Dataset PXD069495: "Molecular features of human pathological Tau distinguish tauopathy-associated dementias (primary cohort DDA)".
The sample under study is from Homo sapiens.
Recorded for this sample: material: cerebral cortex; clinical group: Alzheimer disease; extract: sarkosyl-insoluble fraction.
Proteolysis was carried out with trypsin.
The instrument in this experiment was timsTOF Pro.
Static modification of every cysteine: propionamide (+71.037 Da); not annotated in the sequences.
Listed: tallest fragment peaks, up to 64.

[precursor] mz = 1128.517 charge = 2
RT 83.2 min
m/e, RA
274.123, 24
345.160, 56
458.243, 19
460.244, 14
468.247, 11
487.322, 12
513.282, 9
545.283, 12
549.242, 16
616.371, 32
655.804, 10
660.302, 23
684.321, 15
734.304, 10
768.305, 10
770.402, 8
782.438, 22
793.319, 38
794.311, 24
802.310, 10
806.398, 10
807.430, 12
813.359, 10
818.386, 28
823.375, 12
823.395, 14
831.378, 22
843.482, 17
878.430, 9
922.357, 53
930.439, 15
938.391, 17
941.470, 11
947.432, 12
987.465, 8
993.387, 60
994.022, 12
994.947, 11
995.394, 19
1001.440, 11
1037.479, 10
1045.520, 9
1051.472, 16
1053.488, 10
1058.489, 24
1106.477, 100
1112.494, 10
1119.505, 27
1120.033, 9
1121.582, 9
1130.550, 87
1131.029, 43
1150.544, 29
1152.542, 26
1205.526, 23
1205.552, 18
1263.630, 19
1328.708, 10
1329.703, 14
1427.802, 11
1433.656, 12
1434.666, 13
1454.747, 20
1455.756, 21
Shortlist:
1. CVALSDYDLVLAEDEEMNR [0.99]
Modified residues: only the fixed ones | Formula: C94H150N24O36S2 | Explained intensity: 44% | Neutral mass: 2255.019 Da | Termini: one end was not made by the enzyme | Stretches of unproven order: C1-V2, D14-E15, E16-R19
Fragment matches: 274.123 b2, 345.160 b3, 458.243 b4, 545.283 b5, 549.242 y4, 660.302 b6, 793.319 y6, 823.375 b7, 922.357 y7, 938.391 b8, 947.432 y16-H2O++, 993.387 y8, 1051.472 b9, 1106.477 y9, 1119.505 p-H2O++, 1150.544 b10, 1205.552 y10, 1263.630 b11, 1433.656 y12, 1434.666 y12 isotope